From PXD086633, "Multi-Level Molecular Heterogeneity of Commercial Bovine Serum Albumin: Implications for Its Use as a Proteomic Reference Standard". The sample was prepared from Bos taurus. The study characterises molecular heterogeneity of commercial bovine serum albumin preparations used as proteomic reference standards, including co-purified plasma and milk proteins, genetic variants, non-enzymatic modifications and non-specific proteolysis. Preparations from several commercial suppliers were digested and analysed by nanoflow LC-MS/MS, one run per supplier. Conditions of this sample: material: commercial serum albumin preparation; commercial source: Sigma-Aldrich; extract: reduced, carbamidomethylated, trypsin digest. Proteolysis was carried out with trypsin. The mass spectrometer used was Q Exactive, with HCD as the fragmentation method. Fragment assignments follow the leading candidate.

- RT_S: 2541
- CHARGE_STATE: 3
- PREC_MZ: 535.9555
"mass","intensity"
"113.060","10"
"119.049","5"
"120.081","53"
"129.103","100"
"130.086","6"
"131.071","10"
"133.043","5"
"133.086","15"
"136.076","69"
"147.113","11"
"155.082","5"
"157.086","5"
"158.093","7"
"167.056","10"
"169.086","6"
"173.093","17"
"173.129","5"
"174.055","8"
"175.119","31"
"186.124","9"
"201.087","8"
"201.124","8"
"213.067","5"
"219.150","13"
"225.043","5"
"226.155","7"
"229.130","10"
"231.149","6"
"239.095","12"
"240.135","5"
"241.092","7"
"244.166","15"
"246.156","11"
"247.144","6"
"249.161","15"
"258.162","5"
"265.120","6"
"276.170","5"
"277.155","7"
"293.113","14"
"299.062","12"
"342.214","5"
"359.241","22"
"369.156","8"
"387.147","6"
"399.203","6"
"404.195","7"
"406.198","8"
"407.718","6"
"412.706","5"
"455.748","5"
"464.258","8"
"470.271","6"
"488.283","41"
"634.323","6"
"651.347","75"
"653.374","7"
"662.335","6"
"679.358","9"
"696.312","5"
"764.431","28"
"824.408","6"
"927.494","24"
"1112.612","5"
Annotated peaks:
ion	m/z
y1+ +R	175.119
y2+ +A	246.156
y3+ +I	359.241
y4+ +E	488.283
y5+ +Y	651.347
y6+ +L	764.431
y7+ +Y	927.494
y9+ +GK	1112.612
b2+ +KF	276.170
b5+ +W[+31.9898]GK	679.358
y1-NH3+	158.093
y2-NH3+	229.130
y3-NH3+	342.214
y4-H2O+	470.271
y5-NH3+	634.323
b2-H2O+	258.162
b5-NH3+	662.335
b6-H2O+	824.408
b6-H2O++	412.706
int(GK)	186.124
int(YL-CO)	249.161
int(YE-CO)	265.120
int(YL)	277.155
int(YE)	293.113
int(W[+31.9898]GK)	404.195
int(LYE)	406.198
imm(F)	120.081
imm(Y)	136.076
Call: KFW[+31.9898]GKYLYEIAR [0.90]
Modifications: dioxidation on W3 | Bond coverage: 9 of 11 | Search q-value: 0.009 | Source protein: Albumin (ALB, P02769) | Location: 156-167 | Measured neutral mass: 1604.845 Da | Residues the ladder does not order: K1-F2, G4-K5